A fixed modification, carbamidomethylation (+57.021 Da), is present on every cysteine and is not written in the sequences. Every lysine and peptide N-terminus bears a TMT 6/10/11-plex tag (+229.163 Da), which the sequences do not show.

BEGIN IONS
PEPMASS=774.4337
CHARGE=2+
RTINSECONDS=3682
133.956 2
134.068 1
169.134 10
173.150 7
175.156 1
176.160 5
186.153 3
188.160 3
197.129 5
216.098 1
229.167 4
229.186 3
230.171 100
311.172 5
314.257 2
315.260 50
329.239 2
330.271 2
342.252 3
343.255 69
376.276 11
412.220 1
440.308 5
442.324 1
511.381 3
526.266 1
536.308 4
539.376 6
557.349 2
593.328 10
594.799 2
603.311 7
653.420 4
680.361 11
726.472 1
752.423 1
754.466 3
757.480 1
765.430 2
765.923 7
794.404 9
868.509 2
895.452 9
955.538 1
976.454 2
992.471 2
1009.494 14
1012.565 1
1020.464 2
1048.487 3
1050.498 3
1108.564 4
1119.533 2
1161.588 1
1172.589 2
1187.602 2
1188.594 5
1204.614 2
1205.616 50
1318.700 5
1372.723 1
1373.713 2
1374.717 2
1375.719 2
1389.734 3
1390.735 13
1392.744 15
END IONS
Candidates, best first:
- LPVNTNSGCK (99%)
Elemental formula: C60[13C]8H116N16[15N]2O20S
Theoretical neutral mass: 1546.8543 Da
Mass error: -0.9 ppm
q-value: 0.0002
Neutral mass: 1546.853 Da
Interpreted peaks:
169.134 PV-CO internal
197.129 PV internal
216.098 NT internal
230.171 intact tag
311.172 PVN internal
315.260 a1
343.255 b1
376.276 y1
412.220 PVNT internal
440.308 b2
511.381 a3
526.266 PVNTN internal
536.308 y2
539.376 b3
593.328 y3
594.799 y9-NH3 2+
603.311 y9 2+
653.420 b4
680.361 y4
726.472 a5
754.466 b5
765.430 precursor-H2O 2+
765.923 precursor-NH3 2+
794.404 y5
868.509 b6
895.452 y6
955.538 b7
992.471 y7-NH3
1009.494 y7
1012.565 b8
1108.564 y8
1172.589 b9
1187.602 y9-H2O
1188.594 y9-NH3
1205.616 y9

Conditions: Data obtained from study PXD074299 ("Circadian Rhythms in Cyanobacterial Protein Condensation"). The origin of the sample is Synechococcus elongatus PCC 7942 = FACHB-805. Proteins were digested with trypsin. Spectra were acquired by HCD fragmentation; the instrument was Orbitrap Fusion Lumos.